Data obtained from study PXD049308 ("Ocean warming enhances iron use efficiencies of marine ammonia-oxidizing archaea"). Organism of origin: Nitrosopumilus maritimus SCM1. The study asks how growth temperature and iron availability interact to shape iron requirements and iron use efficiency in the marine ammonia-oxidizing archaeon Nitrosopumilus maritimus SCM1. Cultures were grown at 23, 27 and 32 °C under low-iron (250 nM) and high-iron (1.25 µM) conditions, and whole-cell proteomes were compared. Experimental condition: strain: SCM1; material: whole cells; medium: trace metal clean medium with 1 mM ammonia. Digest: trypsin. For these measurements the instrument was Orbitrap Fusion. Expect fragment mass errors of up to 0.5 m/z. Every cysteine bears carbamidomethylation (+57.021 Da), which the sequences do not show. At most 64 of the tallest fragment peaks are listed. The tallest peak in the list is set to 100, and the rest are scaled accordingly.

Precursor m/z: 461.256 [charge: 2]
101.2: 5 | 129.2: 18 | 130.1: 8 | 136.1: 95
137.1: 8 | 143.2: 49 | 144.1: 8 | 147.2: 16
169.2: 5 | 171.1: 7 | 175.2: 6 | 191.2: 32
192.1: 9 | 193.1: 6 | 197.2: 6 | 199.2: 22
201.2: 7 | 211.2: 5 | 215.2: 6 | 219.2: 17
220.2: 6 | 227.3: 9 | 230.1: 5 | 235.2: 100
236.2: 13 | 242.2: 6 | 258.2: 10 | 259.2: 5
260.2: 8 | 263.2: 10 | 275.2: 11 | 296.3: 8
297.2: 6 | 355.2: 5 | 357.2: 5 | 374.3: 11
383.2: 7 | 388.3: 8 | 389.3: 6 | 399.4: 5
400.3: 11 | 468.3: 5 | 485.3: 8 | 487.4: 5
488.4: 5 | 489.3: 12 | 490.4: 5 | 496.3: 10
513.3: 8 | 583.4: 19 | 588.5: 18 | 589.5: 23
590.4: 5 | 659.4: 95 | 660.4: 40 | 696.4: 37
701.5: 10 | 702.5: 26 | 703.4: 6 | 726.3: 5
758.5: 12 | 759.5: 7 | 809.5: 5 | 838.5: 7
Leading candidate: YVGIDNLK [99%]
PTMs: none
Elemental formula: C42H68N10O13
Bonds covered: 6 of 7
Species: Nitrosopumilus maritimus
Residues whose order the peaks leave open: G3-I4
Fragment assignments: y1-H2O at 129.2, y1 at 147.2, a2 at 235.2, y2-H2O at 242.2, y2 at 260.2, b2 at 263.2, y3-NH3 at 357.2, y3 at 374.3, y4 at 489.3, y4 13C at 490.4, y6 at 659.4, y6 13C at 660.4, y7 at 758.5, y7 13C at 759.5